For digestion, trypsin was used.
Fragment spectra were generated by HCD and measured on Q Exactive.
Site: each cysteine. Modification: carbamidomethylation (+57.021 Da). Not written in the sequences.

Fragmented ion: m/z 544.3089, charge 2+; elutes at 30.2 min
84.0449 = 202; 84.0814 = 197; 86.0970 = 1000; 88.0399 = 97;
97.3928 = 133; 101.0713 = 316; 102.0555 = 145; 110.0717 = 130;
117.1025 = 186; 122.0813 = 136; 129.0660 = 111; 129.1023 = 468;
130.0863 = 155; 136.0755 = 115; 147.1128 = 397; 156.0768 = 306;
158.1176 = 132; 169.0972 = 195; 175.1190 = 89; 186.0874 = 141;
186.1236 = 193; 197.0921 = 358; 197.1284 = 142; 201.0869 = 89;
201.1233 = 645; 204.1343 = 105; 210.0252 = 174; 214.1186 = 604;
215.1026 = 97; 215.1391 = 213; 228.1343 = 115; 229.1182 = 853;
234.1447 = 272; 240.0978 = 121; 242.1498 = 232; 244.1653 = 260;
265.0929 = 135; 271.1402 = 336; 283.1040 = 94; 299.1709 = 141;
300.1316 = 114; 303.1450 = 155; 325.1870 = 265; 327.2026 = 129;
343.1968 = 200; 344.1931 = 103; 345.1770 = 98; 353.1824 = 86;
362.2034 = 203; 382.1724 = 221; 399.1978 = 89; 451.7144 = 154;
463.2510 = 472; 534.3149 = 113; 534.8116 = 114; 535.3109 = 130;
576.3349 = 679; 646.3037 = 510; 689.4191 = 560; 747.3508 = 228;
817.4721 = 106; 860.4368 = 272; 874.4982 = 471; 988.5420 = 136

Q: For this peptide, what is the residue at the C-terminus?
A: Lysine, i.e. K.

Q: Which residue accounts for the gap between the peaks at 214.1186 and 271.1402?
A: gap=57.0216; residue=glycine (G); residue mass=57.0215

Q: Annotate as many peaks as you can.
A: y1 = 147.11; y2 = 234.14; y3 = 362.20; y4 = 463.25; y5 = 576.33; y6 = 689.42; y7 = 817.47; y8 = 874.50; y9 = 988.54; b2 = 214.12; b3 = 271.14; b4 = 399.20; y1-H2O = 129.10; y1-NH3 = 130.09; y3-H2O = 344.19; y3-NH3 = 345.18; b2-NH3 = 197.09; b4-NH3 = 382.17; a2 = 186.12; internal GQ = 186.09; internal LT-H2O = 197.13; internal LT = 215.14; internal QI = 242.15; internal GQI = 299.17; internal NGQ = 300.13; internal LTQ-H2O = 325.19; internal LTQ = 343.20; Q-NH3 immonium = 84.04; K-NH3 immonium = 84.08; L/I immonium = 86.10; Q immonium = 101.07

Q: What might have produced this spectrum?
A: VNGQILTQSK (99%)